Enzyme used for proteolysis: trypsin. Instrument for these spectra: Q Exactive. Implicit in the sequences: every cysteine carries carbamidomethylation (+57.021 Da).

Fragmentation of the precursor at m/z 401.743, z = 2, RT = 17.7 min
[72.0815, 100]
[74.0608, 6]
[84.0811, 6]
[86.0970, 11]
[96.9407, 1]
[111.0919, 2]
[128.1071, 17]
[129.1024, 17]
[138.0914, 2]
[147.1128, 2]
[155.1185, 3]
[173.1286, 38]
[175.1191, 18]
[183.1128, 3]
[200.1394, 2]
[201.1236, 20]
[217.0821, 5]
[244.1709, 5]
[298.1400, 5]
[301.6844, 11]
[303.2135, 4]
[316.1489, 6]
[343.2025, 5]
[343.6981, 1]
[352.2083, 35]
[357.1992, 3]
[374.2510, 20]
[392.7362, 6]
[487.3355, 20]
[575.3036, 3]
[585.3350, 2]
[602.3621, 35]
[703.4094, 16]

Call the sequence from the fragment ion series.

Since the precursor at m/z 401.743 has charge 2+, its neutral mass is 801.471 Da.

Reading the y ions from the C-terminus, with water plus a proton (19.018) as the start:
y1 175.1191: +156.1013 = R
y2 303.2135: +128.0944 = K
y3 374.2510: +71.0375 = A
y4 487.3355: +113.0845 = L/I
y5 602.3621: +115.0266 = D
y6 703.4094: +101.0473 = T
Interval from the last y ion to the full peptide (MH+): 99.07 = V

We read the b series from the N-terminus, starting from a proton (1.007):
b2 201.1236: +200.1163 = tentatively L/I + S, or T + V, order unknown
b3 316.1489: +115.0253 = D

With a calculated mass of 801.471 Da, VTDIAKR is the matched peptide. Telling L from I takes more than these masses.

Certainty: firm, 99%
Explained peaks:
175.1191 y1
303.2135 y2
374.2510 y3
487.3355 y4
244.1709 y4^2
602.3621 y5
301.6844 y5^2
703.4094 y6
352.2083 y6^2
201.1236 b2
316.1489 b3
585.3350 y5-17
343.2025 y6-18^2
343.6981 y6-17^2
183.1128 b2-18
298.1400 b3-18
173.1286 a2
392.7362 precursor-18^2
200.1394 int. AK
217.0821 int. TD
72.0815 imm(V)
74.0608 imm(T)
84.0811 imm(K-17)
86.0970 imm(L/I)